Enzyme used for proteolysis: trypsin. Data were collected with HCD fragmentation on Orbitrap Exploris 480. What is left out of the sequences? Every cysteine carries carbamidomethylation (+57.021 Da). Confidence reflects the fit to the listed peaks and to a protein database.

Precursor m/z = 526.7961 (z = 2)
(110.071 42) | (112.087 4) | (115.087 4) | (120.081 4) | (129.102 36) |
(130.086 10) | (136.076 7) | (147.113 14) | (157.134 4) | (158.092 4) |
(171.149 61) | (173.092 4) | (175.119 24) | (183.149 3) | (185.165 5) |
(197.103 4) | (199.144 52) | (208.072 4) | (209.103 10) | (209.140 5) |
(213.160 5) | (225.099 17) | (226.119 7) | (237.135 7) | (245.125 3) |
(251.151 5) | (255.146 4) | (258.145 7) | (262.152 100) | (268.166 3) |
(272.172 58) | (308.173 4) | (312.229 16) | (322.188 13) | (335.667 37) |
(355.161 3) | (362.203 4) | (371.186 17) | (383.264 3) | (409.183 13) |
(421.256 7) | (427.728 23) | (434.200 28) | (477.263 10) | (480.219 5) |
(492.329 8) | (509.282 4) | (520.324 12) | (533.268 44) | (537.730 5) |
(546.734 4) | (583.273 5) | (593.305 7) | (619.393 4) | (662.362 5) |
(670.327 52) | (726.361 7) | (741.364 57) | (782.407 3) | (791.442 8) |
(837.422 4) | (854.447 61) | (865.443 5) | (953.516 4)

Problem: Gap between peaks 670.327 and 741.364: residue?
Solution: Observed difference: 71.037. Matching residue: alanine (A). Residue mass: 71.037.

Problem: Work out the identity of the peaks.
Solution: 110.071: immonium H; 112.087: immonium R-NH3; 158.092: y1-NH3; 171.149: a2; 175.119: y1; 185.165: int. VL-CO; 199.144: b2; 209.103: int. AH; 209.140: int. HV-CO; 213.160: int. VL; 237.135: int. HV; 245.125: y2-NH3; 262.152: y2; 308.173: int. AHV; 312.229: b3; 322.188: int. LAH; 335.667: y6^2; 371.186: y7^2; 383.264: b4; 409.183: int. HVGD; 421.256: int. VLAH; 427.728: y8^2; 434.200: y4; 477.263: y9^2; 492.329: a5; 520.324: b5; 533.268: y5; 619.393: b6; 670.327: y6; 741.364: y7; 791.442: b8; 837.422: y8-NH3; 854.447: y8; 953.516: y9

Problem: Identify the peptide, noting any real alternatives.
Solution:
#1 VVLAHVGDSR, probability 99%

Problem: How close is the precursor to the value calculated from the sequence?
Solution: The computed m/z is 526.7960; the error is therefore +0.2 ppm.

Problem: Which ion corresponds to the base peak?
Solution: Identity of m/z 262.152: y2 - the last 2 residues (SR), charge 1+.

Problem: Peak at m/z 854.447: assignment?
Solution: The signal at m/z 854.447 corresponds to y8, namely the last 8 residues (LAHVGDSR), charge 1+.

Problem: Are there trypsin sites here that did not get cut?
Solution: Zero.